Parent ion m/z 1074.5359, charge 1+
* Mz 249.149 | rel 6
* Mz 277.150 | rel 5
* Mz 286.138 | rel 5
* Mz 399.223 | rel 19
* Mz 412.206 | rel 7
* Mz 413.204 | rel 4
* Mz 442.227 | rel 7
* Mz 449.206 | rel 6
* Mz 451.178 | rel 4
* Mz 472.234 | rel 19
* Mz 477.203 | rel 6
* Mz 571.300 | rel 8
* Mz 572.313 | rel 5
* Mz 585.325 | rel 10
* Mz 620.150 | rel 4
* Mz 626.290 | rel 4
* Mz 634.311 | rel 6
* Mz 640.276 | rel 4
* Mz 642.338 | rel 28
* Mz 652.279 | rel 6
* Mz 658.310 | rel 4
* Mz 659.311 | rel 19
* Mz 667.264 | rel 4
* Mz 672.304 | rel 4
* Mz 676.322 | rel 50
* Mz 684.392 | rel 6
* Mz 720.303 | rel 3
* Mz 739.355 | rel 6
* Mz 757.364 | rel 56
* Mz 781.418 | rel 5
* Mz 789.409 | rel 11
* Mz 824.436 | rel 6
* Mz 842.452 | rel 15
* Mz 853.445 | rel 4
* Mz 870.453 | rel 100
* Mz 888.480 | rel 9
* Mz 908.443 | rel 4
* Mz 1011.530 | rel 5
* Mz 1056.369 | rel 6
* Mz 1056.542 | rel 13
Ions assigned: 676.32 y5; 789.41 y6; 888.48 y7; 286.14 b3; 399.22 b4; 642.34 b6; 757.36 b7; 870.45 b8; 658.31 y5-H2O; 659.31 y5-NH3; 739.36 b7-H2O; 853.45 b8-NH3; 842.45 a8; 1056.54 p-H2O; 472.23 IKDD internal
Possible peptides:
  GEVIKDDIW | high
PTMs: none | Elemental formula: C49H75N11O16 | Theoretical neutral mass: 1073.5393 Da | Precursor error: -10.0 ppm | Share of listed intensity explained: 73% | Backbone bonds with an ion: 6 of 8 | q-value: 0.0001 | Precursor neutral mass: 1073.529 Da | Order not fixed by the main ion series: G1-E2, K5-D6

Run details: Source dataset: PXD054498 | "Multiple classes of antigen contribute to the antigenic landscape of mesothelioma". The analysed material came from Homo sapiens. Conditions of this sample: material: pleural effusion cells; clinical group: epithelioid malignant pleural mesothelioma; extract: HLA class I peptides (W6/32 immunoprecipitation). No protease step here; the peptides were measured undigested. Spectra were acquired on Bruker Daltonics timsTOF series.